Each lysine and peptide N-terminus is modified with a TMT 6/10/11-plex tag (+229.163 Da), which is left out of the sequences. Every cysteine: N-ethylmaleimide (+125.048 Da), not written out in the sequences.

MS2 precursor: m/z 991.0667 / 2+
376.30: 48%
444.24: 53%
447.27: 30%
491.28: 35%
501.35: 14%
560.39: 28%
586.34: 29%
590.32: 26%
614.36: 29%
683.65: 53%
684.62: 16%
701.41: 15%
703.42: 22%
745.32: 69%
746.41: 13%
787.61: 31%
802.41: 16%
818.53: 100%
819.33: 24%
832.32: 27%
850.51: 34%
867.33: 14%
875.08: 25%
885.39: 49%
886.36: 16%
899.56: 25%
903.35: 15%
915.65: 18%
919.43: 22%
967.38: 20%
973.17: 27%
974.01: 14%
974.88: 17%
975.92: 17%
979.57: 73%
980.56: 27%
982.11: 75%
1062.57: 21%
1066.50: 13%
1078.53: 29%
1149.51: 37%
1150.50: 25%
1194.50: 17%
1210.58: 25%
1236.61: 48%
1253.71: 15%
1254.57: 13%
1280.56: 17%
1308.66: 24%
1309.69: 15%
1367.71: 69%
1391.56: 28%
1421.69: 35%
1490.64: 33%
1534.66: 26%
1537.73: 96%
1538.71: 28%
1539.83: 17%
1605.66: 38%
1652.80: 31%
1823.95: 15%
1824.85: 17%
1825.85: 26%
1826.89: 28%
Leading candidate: VDGISMSFQNLLAK - very high
Mods: only the fixed ones | Theoretical neutral mass: 1980.1120 Da | Share of listed intensity explained: 45% | Protein's organism: Mus musculus | Residues the ladder does not order: none
Peaks accounted for: 376.30 y1; 444.24 b2; 447.27 y2; 501.35 b3; 560.39 y3; 586.34 a4; 614.36 b4; 701.41 b5; 787.61 y5; 832.32 b6; 915.65 y6; 919.43 b7; 982.11 p-H2O²⁺; 1062.57 y7; 1066.50 b8; 1149.51 y8; 1150.50 y8+i; 1194.50 b9; 1280.56 y9 or a10; 1308.66 b10; 1309.69 b10+i; 1367.71 y10; 1421.69 b11; 1534.66 b12; 1537.73 y12; 1538.71 y12+i; 1652.80 y13

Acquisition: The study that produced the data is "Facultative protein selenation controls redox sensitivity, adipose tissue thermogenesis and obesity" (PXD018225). Source organism: Mus musculus. Enzyme used for proteolysis: trypsin. MS instrument: LTQ Orbitrap Velos | fragmentation: CID. Expect fragment mass errors of up to 0.5 m/z.